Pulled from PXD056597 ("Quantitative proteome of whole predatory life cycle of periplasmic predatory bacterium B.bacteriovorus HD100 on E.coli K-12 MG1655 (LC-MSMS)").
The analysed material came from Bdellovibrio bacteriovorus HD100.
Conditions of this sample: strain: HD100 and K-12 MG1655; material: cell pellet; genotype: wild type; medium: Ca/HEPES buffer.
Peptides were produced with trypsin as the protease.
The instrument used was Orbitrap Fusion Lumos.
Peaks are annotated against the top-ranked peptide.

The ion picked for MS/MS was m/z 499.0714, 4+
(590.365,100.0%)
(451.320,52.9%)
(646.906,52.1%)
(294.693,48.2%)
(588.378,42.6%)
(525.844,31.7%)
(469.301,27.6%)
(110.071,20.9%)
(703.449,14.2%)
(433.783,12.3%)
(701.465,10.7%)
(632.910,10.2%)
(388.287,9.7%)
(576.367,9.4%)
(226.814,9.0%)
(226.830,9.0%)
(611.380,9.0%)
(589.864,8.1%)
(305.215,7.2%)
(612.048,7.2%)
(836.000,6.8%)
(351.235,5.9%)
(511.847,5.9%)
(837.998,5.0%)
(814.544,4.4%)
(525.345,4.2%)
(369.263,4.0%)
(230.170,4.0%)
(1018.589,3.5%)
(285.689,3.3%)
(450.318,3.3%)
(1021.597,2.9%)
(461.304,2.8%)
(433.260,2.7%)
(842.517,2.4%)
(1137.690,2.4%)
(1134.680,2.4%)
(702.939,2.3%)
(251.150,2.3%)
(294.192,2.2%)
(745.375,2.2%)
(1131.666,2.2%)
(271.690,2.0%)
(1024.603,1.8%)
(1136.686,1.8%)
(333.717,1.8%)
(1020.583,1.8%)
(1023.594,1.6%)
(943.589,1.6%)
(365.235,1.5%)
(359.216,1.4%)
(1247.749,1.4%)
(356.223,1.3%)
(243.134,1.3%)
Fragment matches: 590.37 is b5 2+ | 451.32 is y1 | 646.91 is b6 2+ | 294.69 is y2 2+ | 588.38 is y2 | 525.84 is b4 2+ | 469.30 is b3 2+ | 110.07 is Imm-H | 703.45 is b7 2+ | 433.78 is b2 2+ | 701.47 is y3 | 305.22 is intact tag | 351.24 is y3 2+ | 814.54 is y4 | 369.26 is b1 2+ | 251.15 is internal-LH | 943.59 is y5 | 243.13 is internal-LE
Ranked matches:
- (tmtpro)-K(tmtpro)EALELLHK(tmtpro), very high, 99%
Chemical formula: C73[13C]21H160N16[15N]6O23
Calculated mass: 1992.2553 Da
Precursor mass error: +0.6 ppm
Explained intensity: 75%
Backbone bonds with an ion: 8 of 8
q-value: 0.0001
Species: Bdellovibrio bacteriovorus